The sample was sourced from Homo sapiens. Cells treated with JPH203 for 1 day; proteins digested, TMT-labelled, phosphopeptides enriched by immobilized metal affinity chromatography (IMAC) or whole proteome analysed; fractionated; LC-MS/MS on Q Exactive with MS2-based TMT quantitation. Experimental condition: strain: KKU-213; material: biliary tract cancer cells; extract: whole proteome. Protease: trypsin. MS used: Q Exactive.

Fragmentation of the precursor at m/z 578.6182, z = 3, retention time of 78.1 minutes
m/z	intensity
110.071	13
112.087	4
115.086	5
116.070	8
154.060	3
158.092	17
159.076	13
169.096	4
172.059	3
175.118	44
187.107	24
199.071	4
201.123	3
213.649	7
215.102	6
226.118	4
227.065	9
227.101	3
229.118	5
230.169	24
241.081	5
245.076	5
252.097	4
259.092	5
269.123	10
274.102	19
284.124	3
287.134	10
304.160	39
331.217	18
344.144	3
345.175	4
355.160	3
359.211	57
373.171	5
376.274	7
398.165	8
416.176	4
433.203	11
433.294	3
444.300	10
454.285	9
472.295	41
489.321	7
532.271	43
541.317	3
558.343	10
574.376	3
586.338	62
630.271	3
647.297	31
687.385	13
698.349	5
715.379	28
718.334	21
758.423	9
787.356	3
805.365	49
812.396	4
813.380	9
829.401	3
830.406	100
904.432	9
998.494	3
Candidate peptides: {"[+229.1629]-ELNEDVSADVEER": "99%"}
Chemical formula: C68[13C]4H117N18[15N]O30 | Monoisotopic mass: 1732.8318 Da | Mass error: +0.5 ppm | Bonds covered: 12 of 12 | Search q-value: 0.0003 | Precursor neutral mass: 1732.833 Da | Residues whose order the peaks leave open: none
Explained peaks:
  175.118 y1 +R
  304.160 y2 +E
  433.203 y3 +E
  532.271 y4 +V
  647.297 y5 +D
  718.334 y6 +A
  805.365 y7 +S
  904.432 y8 +V
  359.211 b1 +[+229.1629]-E
  472.295 b2 +L
  586.338 b3 +N
  715.379 b4 +E
  830.406 b5 +D
  158.092 y1-NH3
  287.134 y2-NH3
  416.176 y3-NH3
  630.271 y5-NH3
  787.356 y7-H2O
  454.285 b2-H2O
  698.349 b4-NH3
  812.396 b5-H2O
  813.380 b5-NH3
  998.494 b7-H2O
  331.217 a1
  444.300 a2
  558.343 a3
  687.385 a4
  159.076 int. SA
  169.096 int. VS-H2O
  187.107 int. VS
  201.123 int. VE-CO
  215.102 int. DV
  227.065 int. ED-H2O
  229.118 int. VE
  241.081 int. EE-H2O
  245.076 int. ED
  259.092 int. EE
  274.102 int. SAD
  344.144 int. EDV
  373.171 int. DVSA
  112.087 imm. R-NH3
  230.169 intact tag